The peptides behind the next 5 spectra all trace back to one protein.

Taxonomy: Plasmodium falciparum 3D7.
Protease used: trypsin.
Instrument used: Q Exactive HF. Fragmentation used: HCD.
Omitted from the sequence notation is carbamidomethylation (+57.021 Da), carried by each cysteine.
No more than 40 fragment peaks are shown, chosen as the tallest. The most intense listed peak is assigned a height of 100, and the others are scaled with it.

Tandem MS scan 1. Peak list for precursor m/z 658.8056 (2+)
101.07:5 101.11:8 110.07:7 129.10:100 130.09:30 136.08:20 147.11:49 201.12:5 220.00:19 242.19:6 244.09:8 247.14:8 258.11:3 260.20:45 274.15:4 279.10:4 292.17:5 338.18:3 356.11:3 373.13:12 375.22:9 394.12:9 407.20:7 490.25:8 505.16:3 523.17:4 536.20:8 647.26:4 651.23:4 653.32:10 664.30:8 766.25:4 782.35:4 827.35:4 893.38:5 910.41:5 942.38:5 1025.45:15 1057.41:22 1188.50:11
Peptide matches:
  KYDQEYDDIK	0.99
Assignments:
y1	147.11
y2	260.20
y3	375.22
y4	490.25
y5	653.32
y6	782.35
y7	910.41
y8	1025.45
y9	1188.50
b2	292.17
b5	664.30
b6	827.35
b7	942.38
b8	1057.41
y1-H2O	129.10
y1-NH3	130.09
y2-H2O	242.19
y7-NH3	893.38
b2-H2O	274.15
b5-NH3	647.26
a1	101.11
int DQ	244.09
int QE	258.11
int YD	279.10
int DQE	373.13
int YDD	394.12
int EYDD	523.17
int YDQE	536.20
immonium Q	101.07
immonium Y	136.08

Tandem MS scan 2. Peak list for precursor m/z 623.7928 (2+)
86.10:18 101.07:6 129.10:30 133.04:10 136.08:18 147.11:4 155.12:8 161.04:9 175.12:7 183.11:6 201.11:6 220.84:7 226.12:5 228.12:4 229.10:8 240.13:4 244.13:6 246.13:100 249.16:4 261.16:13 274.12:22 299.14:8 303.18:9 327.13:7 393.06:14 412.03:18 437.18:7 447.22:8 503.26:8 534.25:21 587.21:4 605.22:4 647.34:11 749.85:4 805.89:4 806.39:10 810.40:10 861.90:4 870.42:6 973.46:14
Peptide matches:
  CIYYISGENK	0.99
Assignments:
y1	147.11
y2	261.16
y4	447.22
y5	534.25
y6	647.34
y7	810.40
y8	973.46
b2	274.12
b3	437.18
y1-H2O	129.10
y2-NH3	244.13
a1	133.04
a2	246.13
int YY-CO	299.14
int YY	327.13
immonium L/I	86.10
immonium Y	136.08

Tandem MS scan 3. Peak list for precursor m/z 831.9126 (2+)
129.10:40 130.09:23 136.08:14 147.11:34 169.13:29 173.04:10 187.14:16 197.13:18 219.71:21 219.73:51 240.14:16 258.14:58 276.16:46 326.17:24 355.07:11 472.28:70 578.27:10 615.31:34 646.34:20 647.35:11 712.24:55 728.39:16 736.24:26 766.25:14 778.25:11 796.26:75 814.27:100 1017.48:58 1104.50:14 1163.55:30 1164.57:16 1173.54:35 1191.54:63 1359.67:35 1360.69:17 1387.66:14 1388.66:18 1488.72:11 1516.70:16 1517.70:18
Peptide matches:
  TIREDISSDSSPVEK	0.99
Assignments:
y1	147.11
y2	276.16
y4	472.28
y6	646.34
y11	1163.55
b5	615.31
b6	728.39
b9	1017.48
b10	1104.50
b11	1191.54
b13	1387.66
b14	1516.70
y1-H2O	129.10
y1-NH3	130.09
y2-H2O	258.14
b2-H2O	197.13
b11-H2O	1173.54
a2	187.14
a13	1359.67
a14	1488.72
int PVE	326.17
b13 13C	1388.66
b14 13C	1517.70

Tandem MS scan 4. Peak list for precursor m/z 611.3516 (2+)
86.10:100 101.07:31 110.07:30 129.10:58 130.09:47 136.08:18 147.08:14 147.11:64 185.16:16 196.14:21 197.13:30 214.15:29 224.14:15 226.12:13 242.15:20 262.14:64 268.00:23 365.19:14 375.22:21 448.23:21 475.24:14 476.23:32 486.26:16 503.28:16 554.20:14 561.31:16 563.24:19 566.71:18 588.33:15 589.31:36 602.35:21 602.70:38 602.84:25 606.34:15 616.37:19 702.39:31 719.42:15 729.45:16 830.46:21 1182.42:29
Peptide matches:
  QLNHLIQIDK	0.99
Assignments:
y1	147.11
y2	262.14
y3	375.22
y4	503.28
y5	616.37
y6	729.45
b2	242.15
b5	606.34
b6	719.42
y1-H2O	129.10
y1-NH3	130.09
y4-NH3	486.26
b2-H2O	224.14
b4-H2O	475.24
b4-NH3	476.23
b5-H2O	588.33
b5-NH3	589.31
b6-NH3	702.39
b7-NH3	830.46
a1	101.07
a2	214.15
p-H2O++	602.35
p-NH3++	602.84
int LNH	365.19
immonium L/I	86.10
immonium H	110.07

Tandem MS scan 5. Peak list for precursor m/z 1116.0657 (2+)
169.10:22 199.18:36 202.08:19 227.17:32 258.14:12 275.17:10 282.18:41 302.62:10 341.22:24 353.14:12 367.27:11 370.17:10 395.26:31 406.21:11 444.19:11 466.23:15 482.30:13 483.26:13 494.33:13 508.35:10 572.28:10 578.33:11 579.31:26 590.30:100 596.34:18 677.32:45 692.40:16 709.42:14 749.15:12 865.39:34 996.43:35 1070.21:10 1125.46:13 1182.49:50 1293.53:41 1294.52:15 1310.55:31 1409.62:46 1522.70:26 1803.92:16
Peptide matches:
  LINSPALLVQGEMGMSPSMQK	0.99
Assignments:
y2	275.17
y3	406.21
y5	590.30
y6	677.32
y8	865.39
y9	996.43
y11	1182.49
y12	1310.55
y13	1409.62
y14	1522.70
b2	227.17
b3	341.22
b6	596.34
b7	709.42
y2-NH3	258.14
y5-H2O	572.28
y12-NH3	1293.53
b6-H2O	578.33
b6-NH3	579.31
a2	199.18
int PA	169.10
int NS	202.08
int PAL	282.18
int NSPA	370.17
int PALL	395.26
int PSMQ	444.19
int PALLV	494.33

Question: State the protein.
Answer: Heat shock protein 90, putative (PF3D7_1443900, Q8IL32).

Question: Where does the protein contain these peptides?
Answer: TIREDISSDSSPVEK (87-101), KYDQEYDDIK (295-304), CIYYISGENK (585-594), LINSPALLVQGEMGMSPSMQK (691-711), QLNHLIQIDK (749-758).

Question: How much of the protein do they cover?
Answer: 66 of 927 residues covered (7%).